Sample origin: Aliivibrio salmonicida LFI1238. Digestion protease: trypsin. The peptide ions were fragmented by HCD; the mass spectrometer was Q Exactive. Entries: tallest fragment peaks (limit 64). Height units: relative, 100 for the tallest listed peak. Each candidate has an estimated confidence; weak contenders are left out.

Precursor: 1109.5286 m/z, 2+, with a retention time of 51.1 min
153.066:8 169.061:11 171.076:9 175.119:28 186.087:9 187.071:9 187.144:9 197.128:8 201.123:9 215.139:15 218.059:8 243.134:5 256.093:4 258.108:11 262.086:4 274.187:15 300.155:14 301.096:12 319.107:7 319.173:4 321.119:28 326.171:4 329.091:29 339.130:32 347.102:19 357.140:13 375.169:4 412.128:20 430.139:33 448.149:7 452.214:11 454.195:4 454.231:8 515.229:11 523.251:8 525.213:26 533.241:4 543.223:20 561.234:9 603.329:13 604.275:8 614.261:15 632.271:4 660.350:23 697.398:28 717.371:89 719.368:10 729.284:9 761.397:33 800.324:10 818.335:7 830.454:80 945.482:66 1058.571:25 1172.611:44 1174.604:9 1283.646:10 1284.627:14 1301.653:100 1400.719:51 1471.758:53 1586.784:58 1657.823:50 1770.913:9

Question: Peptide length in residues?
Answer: Peptide length = 21 residues.

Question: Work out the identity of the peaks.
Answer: 175.119 = y1 +R | 274.187 = y2 +V | 603.329 = y5 +PTM | 660.350 = y6 +G | 717.371 = y7 +G | 830.454 = y8 +I | 945.482 = y9 +D | 1058.571 = y10 +I | 1172.611 = y11 +N | 1301.653 = y12 +E | 1400.719 = y13 +V | 1471.758 = y14 +A | 1586.784 = y15 +D | 1657.823 = y16 +A | 1770.913 = y17 +L | 187.071 = b2 +EG | 347.102 = b3 +C(cam) | 448.149 = b4 +T | 561.234 = b5 +L | 632.271 = b6 +A | 818.335 = b8 +DA | 1283.646 = y12-H2O | 1284.627 = y12-NH3 | 169.061 = b2-H2O | 329.091 = b3-H2O | 430.139 = b4-H2O | 543.223 = b5-H2O | 614.261 = b6-H2O | 729.284 = b7-H2O | 800.324 = b8-H2O | 319.107 = a3 | 533.241 = a5 | 604.275 = a6 | 187.144 = int TL-CO | 197.128 = int TL-H2O | 215.139 = int TL | 218.059 = int GC(cam) | 258.108 = int ADA | 262.086 = int C(cam)T | 300.155 = int LAD | 375.169 = int C(cam)TL

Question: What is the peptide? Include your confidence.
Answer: EGC(cam)TLADAVENIDIGGPTMVR (0.99)

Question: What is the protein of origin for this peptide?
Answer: Bifunctional purine biosynthesis protein PurH (purH, B6ENA8), residues 115 to 135.

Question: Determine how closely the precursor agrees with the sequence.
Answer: Calculation gives m/z 1109.5276, hence an error of +0.9 ppm.

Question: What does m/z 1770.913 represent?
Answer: At m/z 1770.913: y17, corresponding to the last 17 residues (LADAVENIDIGGPTMVR), charge 1+.

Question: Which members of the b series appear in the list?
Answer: b2, b3, b4, b5, b6 and b8.